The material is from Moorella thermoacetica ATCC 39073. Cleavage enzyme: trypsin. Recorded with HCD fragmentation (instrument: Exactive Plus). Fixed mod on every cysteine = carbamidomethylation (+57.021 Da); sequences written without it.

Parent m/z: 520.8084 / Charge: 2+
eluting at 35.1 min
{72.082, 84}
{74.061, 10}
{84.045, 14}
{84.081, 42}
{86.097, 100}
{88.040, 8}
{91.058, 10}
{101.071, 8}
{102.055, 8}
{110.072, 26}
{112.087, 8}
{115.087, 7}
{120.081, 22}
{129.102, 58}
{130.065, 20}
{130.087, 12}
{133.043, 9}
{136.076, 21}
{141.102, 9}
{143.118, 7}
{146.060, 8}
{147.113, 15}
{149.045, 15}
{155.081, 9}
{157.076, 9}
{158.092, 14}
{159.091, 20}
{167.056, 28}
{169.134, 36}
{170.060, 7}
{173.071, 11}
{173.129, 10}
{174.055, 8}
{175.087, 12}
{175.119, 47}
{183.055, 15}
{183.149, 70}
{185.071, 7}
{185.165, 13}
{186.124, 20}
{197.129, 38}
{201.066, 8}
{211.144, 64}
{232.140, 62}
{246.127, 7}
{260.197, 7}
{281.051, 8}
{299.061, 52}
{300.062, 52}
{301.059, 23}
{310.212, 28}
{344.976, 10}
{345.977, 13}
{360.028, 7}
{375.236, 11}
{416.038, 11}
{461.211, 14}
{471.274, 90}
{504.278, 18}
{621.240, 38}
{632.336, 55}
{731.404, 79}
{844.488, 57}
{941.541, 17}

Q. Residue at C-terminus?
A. Residue: arginine (R).

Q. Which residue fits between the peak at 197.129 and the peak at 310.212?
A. A difference of 113.083 is observed; it matches leucine or isoleucine (L/I), residue mass 113.084.

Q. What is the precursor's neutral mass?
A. 1039.602 Da, where the mass equals 2 times (m/z − 1.00728).

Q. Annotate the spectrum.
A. 175.119 is y1 +R, 375.236 is y3 +TV, 504.278 is y4 +E, 632.336 is y5 +Q, 731.404 is y6 +V, 844.488 is y7 +L, 941.541 is y8 +P, 471.274 is y8^2+, 197.129 is b2 +VP, 310.212 is b3 +L, 158.092 is y1-17, 169.134 is a2, 183.149 is int PL-28, 211.144 is int PL, 72.082 is imm. V, 74.061 is imm. T, 84.045 is imm. E-18, 86.097 is imm. L/I, 101.071 is imm. Q, 102.055 is imm. E, 112.087 is imm. R-17

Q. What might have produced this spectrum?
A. VPLVQETVR
Chance of being right: 99%

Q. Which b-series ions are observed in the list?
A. b2 and b3.

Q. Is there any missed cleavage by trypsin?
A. There are none.

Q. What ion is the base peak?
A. The ion at m/z 86.097 is imm. L/I, corresponding to the immonium ion of leucine or isoleucine.

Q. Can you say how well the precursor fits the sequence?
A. Against the calculated m/z of 520.8086, the error is -0.3 ppm.